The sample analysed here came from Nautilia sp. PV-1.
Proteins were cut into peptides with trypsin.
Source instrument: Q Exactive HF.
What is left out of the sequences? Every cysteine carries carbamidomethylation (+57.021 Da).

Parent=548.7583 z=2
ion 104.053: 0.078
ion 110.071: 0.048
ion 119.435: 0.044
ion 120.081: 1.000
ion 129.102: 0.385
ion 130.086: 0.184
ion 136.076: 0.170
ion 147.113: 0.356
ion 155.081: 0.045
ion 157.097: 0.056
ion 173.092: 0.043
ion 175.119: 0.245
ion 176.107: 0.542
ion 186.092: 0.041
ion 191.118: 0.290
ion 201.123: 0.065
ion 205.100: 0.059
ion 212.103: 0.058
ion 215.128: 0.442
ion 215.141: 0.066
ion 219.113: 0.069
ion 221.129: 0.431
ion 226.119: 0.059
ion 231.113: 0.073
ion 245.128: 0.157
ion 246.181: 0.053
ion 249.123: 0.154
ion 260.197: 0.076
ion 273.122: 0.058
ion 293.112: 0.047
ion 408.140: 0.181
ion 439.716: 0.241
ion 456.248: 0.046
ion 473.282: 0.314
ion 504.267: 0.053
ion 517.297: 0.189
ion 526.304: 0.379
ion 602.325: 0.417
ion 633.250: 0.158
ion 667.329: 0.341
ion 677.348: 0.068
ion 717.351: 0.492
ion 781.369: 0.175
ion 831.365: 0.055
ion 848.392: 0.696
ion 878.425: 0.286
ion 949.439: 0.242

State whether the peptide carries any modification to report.
No modifications to list.

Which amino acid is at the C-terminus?
Arginine, written R.

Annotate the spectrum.
y1 at 175.119, y4 at 473.282, y5 at 602.325, y6 at 717.351, y7 at 848.392, y8 at 949.439, b2 at 249.123, y7-17 at 831.365, b2-18 at 231.113, a2 at 221.129, Imm-M at 104.053, Imm-F at 120.081

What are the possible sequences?
FTMDEGLQR
Posterior probability: 0.99
Likely also present: AFPNYEEVK/2 at m/z 548.77, with y1 at 147.113, b2 at 219.113, y2 at 246.181, y4 at 504.267, y5 at 667.329, y6 at 781.369, y7 at 878.425